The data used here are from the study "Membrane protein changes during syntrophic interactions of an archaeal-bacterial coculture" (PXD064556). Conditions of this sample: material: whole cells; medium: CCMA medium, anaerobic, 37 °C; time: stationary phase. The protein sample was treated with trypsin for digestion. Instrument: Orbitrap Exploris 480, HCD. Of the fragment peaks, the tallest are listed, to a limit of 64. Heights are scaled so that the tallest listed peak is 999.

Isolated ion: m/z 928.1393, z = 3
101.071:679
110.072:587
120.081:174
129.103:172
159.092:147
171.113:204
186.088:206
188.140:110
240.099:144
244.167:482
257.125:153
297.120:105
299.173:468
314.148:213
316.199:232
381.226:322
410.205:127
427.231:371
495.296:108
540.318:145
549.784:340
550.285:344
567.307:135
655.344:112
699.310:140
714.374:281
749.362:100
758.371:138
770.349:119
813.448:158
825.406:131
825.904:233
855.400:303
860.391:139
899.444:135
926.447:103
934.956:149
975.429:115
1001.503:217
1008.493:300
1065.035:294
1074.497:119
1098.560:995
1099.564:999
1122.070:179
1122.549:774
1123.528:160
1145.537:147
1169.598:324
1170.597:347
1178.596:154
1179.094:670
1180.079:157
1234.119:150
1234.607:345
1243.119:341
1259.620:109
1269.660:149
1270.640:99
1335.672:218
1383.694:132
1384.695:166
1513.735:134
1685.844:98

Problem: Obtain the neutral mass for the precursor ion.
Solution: The neutral mass is 2781.396 Da, from (m/z − 1.00728) × 3.

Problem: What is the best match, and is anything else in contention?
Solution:
* LGQQLDLFAFHEDVAPGMVFWHPK: confident, 99%

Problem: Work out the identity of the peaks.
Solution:
m/z 101.071: Q immonium
m/z 110.072: H immonium
m/z 120.081: F immonium
m/z 129.103: y1-18
m/z 159.092: W immonium
m/z 171.113: b2
m/z 186.088: GQ internal
m/z 244.167: y2
m/z 257.125: QQ internal
m/z 299.173: b3
m/z 314.148: GQQ internal
m/z 381.226: y3
m/z 410.205: b4-17
m/z 427.231: b4
m/z 540.318: b5
m/z 549.784: y9^2
m/z 550.285: y4-17
m/z 567.307: y4
m/z 655.344: b6
m/z 714.374: y5
m/z 749.362: b13-17^2
m/z 813.448: y6
m/z 825.406: y14^2
m/z 825.904: y14^2 M+1
m/z 1001.503: y8
m/z 1098.560: y9
m/z 1099.564: y9 M+1
m/z 1169.598: y10
m/z 1170.597: y10 M+1
m/z 1178.596: y20^2
m/z 1383.694: y12
m/z 1384.695: y12 M+1

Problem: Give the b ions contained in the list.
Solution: b2, b3, b4, b5 and b6.

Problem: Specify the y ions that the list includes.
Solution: y2, y3, y4, y5, y6, y8, y9, y10, y12, y14 and y20.

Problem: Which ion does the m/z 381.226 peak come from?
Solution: The peak at m/z 381.226 is the ion y3, which here means the last 3 residues (HPK), charge 1+.

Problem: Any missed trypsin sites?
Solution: There are none.